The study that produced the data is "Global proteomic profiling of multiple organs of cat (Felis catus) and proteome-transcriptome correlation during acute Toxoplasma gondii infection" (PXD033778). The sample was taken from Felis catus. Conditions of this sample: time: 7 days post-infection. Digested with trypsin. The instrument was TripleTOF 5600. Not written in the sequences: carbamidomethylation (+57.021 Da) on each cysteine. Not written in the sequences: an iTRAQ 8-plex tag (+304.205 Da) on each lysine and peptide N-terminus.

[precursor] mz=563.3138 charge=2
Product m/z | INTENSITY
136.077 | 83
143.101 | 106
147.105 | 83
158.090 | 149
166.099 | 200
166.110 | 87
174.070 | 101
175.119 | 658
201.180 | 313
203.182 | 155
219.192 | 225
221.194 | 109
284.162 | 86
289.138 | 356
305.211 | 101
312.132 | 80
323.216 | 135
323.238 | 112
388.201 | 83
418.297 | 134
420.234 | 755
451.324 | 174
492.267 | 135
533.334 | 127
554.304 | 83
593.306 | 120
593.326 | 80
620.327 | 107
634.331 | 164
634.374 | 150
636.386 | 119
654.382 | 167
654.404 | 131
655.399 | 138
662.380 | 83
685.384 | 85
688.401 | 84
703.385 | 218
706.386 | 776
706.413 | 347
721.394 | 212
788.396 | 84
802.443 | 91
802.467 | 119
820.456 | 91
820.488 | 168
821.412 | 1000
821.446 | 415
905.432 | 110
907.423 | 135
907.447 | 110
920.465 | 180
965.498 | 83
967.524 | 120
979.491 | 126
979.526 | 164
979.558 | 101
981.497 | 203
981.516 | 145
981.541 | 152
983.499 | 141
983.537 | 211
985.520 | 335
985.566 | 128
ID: DLTSVMR
Posterior probability: 99%
Alternative assignments: none in contention
Mods: only the fixed ones; Chemical formula: C40[13C]7H84N13[15N]O15S; Theoretical neutral mass: 1124.6166 Da; Error: -3.2 ppm; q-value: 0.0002; Source protein: Spectrin beta chain (SPTBN1, A0ABI7VQT8); Position in protein: 669-675
Explained peaks: 158.090 y(1)-NH3+, 175.119 y(1)+, 289.138 y(2)-NH3+, 305.211 cleaved tag, 388.201 y(3)-NH3+, 420.234 b(1)+, 492.267 y(4)+, 554.304 p-H2O++, 593.306 y(5)+, 634.374 b(3)+, 703.385 b(4)-H2O+, 706.386 y(6)+, 721.394 b(4)+, 802.467 b(5)-H2O+, 820.456 b(5)+